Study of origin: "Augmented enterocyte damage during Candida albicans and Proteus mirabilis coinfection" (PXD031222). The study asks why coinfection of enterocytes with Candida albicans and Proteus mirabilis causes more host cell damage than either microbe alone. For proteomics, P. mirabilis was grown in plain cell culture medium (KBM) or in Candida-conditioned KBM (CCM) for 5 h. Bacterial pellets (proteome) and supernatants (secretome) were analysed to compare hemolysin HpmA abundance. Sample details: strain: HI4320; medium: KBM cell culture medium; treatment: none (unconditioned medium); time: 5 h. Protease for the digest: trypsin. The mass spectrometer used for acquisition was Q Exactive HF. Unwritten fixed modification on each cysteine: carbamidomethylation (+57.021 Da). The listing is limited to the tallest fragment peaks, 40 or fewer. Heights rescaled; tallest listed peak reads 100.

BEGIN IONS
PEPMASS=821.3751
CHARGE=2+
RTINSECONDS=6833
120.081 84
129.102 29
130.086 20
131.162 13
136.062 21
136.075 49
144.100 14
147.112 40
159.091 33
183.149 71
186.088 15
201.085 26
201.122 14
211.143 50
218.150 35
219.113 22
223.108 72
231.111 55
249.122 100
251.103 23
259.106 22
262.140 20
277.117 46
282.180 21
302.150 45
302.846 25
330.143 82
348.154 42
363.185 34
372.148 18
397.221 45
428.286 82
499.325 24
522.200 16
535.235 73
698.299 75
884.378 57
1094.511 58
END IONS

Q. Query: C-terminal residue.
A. K, that is, lysine.

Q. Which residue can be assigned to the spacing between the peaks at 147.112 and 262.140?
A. The residue mass of aspartate (D) is 115.027, which matches the gap of 115.028.

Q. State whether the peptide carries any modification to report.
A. The answer is no.

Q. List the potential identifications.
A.
1. EFAAEPIWYGDTDK, probability 99%

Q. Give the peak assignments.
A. 120.08 [F immonium], 129.10 [y1-H2O], 130.09 [y1-NH3], 136.08 [Y immonium], 147.11 [y1], 159.09 [W immonium], 183.15 [internal-PI-CO], 201.09 [internal-AE], 211.14 [internal-PI], 219.11 [internal-FA], 249.12 [a2], 259.11 [b2-H2O], 262.14 [y2], 277.12 [b2], 330.14 [b3-H2O], 348.15 [b3], 363.19 [y3], 397.22 [internal-PIW], 522.20 [internal-WYGD], 535.24 [y5], 698.30 [y6], 884.38 [y7], 1094.51 [y9]

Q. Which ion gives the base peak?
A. The ion a2 gives the peak at m/z 249.122; it corresponds to the first 2 residues (EF), charge 1+, minus CO.